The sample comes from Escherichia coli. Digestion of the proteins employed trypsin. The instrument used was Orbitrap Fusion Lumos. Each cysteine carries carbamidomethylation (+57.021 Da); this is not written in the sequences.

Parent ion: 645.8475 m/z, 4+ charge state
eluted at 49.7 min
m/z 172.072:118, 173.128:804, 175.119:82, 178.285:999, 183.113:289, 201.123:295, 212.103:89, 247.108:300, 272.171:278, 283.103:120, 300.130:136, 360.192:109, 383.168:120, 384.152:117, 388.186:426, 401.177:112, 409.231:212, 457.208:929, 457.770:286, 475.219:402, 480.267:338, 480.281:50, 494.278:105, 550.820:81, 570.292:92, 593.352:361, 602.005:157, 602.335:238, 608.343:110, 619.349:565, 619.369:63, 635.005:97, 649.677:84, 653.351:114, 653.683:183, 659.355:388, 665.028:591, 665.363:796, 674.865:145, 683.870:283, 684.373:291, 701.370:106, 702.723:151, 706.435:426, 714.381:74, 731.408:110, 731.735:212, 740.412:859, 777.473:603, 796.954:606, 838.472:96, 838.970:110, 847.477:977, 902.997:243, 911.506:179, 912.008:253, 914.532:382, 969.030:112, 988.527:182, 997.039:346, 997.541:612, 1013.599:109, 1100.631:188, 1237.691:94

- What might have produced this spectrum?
  1) (pyro)-QYLSIGNQTILEHSVHALLAHPR - 99%

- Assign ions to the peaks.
  - internal-GN, 172.072
- internal-LS-CO, 173.128
- y(1)+, 175.119
- internal-LS-H2O, 183.113
- internal-LS, 201.123
- a(2)+, 247.108
- y(2)+, 272.171
- internal-GNQ, 300.130
- a(3)+, 360.192
- b(3)+, 388.186
- internal-GNQT, 401.177
- y(3)+, 409.231
- b(4)-H2O+, 457.208
- y(8)++, 457.770
- b(4)+, 475.219
- y(4)+, 480.267
- y(10)++, 550.820
- b(5)-H2O+, 570.292
- y(5)+, 593.352
- y(11)++, 619.349
- y(18)+++, 665.028
- y(18)+++ iso1, 665.363
- y(12)-H2O++, 674.865
- y(12)++, 683.870
- y(12)++ iso1, 684.373
- y(19)+++, 702.723
- y(6)+, 706.435
- y(13)-H2O++, 731.408
- y(20)+++, 731.735
- y(13)++, 740.412
- y(7)+, 777.473
- y(14)++, 796.954
- y(15)-H2O++, 838.472
- y(15)-NH3++, 838.970
- y(15)++, 847.477
- y(16)-NH3++, 902.997
- y(16)++, 911.506
- y(16)++ iso1, 912.008
- y(8)+, 914.532
- y(18)-NH3++, 988.527
- y(18)++, 997.039
- y(18)++ iso1, 997.541
- y(9)+, 1013.599
- y(10)+, 1100.631
- y(11)+, 1237.691

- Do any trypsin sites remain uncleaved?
  Count: 0.

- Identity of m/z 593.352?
  Peak at m/z 593.352, assigned y(5)+: the last 5 residues (LAHPR), charge 1+.

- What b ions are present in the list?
  b3 and b4.